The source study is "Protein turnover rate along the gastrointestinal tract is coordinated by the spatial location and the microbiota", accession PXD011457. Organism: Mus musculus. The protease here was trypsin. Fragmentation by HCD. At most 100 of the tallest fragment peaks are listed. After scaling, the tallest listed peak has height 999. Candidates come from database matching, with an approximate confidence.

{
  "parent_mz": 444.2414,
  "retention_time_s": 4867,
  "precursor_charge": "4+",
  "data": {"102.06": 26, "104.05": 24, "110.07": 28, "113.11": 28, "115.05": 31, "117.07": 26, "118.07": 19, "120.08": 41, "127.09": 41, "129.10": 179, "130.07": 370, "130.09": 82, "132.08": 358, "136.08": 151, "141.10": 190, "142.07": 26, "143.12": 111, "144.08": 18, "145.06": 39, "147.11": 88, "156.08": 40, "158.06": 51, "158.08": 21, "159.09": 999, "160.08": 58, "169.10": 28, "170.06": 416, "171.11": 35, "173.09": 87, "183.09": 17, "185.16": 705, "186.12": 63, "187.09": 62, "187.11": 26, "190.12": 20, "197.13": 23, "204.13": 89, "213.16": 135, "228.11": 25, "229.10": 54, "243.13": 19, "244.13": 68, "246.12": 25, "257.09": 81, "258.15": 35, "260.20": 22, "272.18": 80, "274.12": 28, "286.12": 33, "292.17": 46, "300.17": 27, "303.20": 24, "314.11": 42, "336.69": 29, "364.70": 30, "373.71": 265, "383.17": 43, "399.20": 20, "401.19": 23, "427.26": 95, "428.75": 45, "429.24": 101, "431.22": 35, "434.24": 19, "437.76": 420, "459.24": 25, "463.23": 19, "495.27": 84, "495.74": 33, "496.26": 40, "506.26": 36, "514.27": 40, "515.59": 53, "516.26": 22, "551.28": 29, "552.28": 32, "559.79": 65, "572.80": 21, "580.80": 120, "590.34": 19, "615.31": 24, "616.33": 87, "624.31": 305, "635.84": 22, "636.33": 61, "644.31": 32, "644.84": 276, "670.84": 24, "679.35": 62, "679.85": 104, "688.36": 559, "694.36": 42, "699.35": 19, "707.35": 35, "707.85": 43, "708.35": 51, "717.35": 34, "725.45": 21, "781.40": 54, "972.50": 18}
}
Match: VLWSGLEDQRRMVGK (99%)
Mods: none
Elemental formula: C77H128N24O22S
Matched intensity: 55%
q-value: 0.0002
Protein match: Integrin alpha-3 (Itga3, Q62470)
Position in protein: 147-161
Order not fixed by the main ion series: V1-L2, Q9-R10
Peak assignments:
mz,ion
102.06,imm. E
104.05,imm. M
117.07,int. SG-CO
129.10,y1-H2O
130.09,y1-NH3
143.12,int. GL-CO
145.06,int. SG
147.11,y1
159.09,imm. W
171.11,int. GL
185.16,a2
186.12,y2-H2O
187.11,y2-NH3
204.13,y2
213.16,b2
243.13,int. LE
246.12,int. WS-CO
258.15,int. SGL
272.18,int. LW-CO
274.12,int. WS
292.17,y7+++
300.17,int. LW
303.20,y3
429.24,y7-NH3++
434.24,y4
437.76,y7++
459.24,y12+++
495.27,y8++
551.28,y9-NH3++
559.79,y9++
590.34,y5
616.33,y10++
635.84,y11-H2O++
636.33,y11-NH3++
644.84,y11++
679.35,y12-H2O++
679.85,y12-NH3++
688.36,y12++
781.40,y13++
972.50,y8-NH3